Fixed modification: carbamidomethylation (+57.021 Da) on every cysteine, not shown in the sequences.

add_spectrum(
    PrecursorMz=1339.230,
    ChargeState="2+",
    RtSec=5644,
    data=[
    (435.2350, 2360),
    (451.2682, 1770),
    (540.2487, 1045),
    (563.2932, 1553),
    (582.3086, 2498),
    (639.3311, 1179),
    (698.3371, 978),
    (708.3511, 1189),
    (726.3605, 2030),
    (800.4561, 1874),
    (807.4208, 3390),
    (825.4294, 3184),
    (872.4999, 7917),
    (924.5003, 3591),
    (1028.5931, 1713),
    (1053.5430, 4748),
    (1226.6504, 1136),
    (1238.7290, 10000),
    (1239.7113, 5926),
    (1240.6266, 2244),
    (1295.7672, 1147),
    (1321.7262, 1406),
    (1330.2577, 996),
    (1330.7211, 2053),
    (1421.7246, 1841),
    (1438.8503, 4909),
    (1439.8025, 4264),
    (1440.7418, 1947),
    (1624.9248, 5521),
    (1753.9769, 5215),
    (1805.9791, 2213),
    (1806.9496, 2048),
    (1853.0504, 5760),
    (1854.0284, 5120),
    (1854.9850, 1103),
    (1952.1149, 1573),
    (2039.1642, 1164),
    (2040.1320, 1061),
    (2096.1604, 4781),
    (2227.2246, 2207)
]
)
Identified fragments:
| m/z | ion |
|---|---|
| 435.2350 | y_3 |
| 451.2682 | b_4 |
| 563.2932 | y_4 |
| 582.3086 | b_5 |
| 639.3311 | b_6 |
| 708.3511 | b_7-18 |
| 726.3605 | b_7 |
| 807.4208 | b_8-18 |
| 825.4294 | b_8 |
| 872.4999 | y_7 |
| 924.5003 | b_9 |
| 1028.5931 | y_9 |
| 1053.5430 | b_10 |
| 1238.7290 | y_11 |
| 1330.7211 | precursor-17^2 |
| 1421.7246 | b_13-18 |
| 1438.8503 | y_13 |
| 1624.9248 | y_14 |
| 1753.9769 | y_15 |
| 1805.9791 | b_17 |
| 1853.0504 | y_16 |
| 1952.1149 | y_17 |
| 2039.1642 | y_18 |
| 2096.1604 | y_19 |
| 2227.2246 | y_20 |
Possible peptides:
#1 LISHMGSVVEWVTPLGVPVIQPYR 0.99
Mods: none
Matched intensity: 72%
Neutral mass: 2676.445 Da
Residues whose order the peaks leave open: L1-H4, V12-T13, P14-L15, G16-V17, P18-I20, P22-R24

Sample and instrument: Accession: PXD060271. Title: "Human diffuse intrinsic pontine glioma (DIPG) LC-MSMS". Sample organism: Homo sapiens. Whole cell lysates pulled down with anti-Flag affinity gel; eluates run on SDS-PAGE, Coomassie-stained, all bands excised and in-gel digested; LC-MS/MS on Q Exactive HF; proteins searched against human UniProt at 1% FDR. Experimental condition: material: cells; extract: anti-Flag immunoprecipitation. The digestion used trypsin. Fragment spectra were generated by HCD and measured on Q Exactive HF.